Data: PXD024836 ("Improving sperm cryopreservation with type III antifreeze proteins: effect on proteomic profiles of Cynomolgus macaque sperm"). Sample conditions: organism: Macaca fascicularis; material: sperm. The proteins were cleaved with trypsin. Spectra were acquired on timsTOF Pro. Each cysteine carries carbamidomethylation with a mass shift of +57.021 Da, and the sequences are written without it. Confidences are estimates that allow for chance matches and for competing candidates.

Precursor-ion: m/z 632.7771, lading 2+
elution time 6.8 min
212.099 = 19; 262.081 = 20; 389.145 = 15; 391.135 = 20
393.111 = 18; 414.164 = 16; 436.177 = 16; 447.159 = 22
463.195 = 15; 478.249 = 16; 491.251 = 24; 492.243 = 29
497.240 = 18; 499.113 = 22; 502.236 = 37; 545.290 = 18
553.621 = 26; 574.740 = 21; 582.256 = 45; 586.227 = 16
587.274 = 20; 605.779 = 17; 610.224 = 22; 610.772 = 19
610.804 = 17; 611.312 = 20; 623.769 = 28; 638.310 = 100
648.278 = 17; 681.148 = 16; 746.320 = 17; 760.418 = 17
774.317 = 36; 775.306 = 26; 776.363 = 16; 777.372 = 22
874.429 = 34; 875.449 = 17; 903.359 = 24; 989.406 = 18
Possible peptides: {"TCEVHFENTK": "98%"}
Modifications: only the fixed ones | Calculated monoisotopic mass: 1263.5554 Da | Precursor error: -12.4 ppm | Bonds covered: 6 of 9 | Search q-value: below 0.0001 | Specificity: one end was not made by the enzyme | Stretches of unproven order: V4-H5, N8-K10
Peak annotations: 638.310 y5, 582.256 y9++, 502.236 y8++, 774.317 b6, 874.429 y7, 623.769 p-H2O++, 491.251 y4, 903.359 b7, 391.135 b3, 262.081 b2, 746.320 a6, 389.145 internal CEV